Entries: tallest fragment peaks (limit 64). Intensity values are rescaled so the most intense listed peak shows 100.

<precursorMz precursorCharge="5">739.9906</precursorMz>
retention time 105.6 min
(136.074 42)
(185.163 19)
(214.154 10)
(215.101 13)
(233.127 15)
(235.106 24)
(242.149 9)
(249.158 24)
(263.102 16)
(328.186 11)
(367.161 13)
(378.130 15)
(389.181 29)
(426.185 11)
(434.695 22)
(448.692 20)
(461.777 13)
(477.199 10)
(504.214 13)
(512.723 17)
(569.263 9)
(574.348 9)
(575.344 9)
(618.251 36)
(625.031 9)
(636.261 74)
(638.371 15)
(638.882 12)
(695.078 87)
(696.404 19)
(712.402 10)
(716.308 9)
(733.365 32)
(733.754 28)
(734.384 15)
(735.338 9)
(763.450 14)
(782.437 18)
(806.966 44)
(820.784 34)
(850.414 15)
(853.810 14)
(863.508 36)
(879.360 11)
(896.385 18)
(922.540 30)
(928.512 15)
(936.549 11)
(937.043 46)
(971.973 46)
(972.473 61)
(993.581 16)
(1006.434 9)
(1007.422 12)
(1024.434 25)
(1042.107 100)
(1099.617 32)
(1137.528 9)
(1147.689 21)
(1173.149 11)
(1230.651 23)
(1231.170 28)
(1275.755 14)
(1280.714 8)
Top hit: QEYTNPYQLVDFDPLFISHLGAPKPLHVSLTR
Reliability: 99%
Chemical formula: C172H259N43O48
Precursor error: +0.5 ppm
Matched intensity: 68%
Bonds covered: 18 of 31
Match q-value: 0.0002
Neutral mass: 3694.917 Da
Order not shown by the fragments: Q1-N5, P6-Y7, H19-L20, G21-A22, P23-K24, P25-L26, V28-R32
What each peak is: 136.07 Y immonium | 214.15 QL-CO internal | 215.10 VD internal | 235.11 DF-CO internal | 242.15 QL internal | 263.10 DF internal | 328.19 LVD internal | 378.13 DFD internal | 389.18 PYQ internal | 461.78 y8²⁺ | 477.20 VDFD internal | 504.21 b4-H2O | 574.35 y10²⁺ | 575.34 y5 | 618.25 b5-H2O | 625.03 y17³⁺ | 636.26 b5 | 638.37 y12²⁺ | 695.08 y19³⁺ | 712.40 y6 | 763.45 y14²⁺ | 782.44 y21³⁺ | 806.97 y15²⁺ | 820.78 y22³⁺ | 853.81 y23³⁺ | 863.51 y16²⁺ | 879.36 b7-NH3 | 896.39 b7 | 922.54 y8 | 937.04 y17²⁺ | 993.58 y18²⁺ | 1006.43 b8-H2O | 1007.42 b8-NH3 | 1024.43 b8 | 1042.11 y19²⁺ | 1099.62 y20²⁺ | 1137.53 b9 | 1147.69 y10 | 1173.15 y21²⁺ | 1230.65 y22²⁺ | 1275.76 y12

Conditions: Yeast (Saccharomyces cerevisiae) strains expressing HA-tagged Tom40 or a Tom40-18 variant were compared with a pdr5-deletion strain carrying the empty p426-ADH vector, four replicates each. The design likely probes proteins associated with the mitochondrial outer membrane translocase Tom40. Sample conditions: organism: Saccharomyces cerevisiae. Proteins were proteolysed with trypsin. Fragment ions were generated by HCD.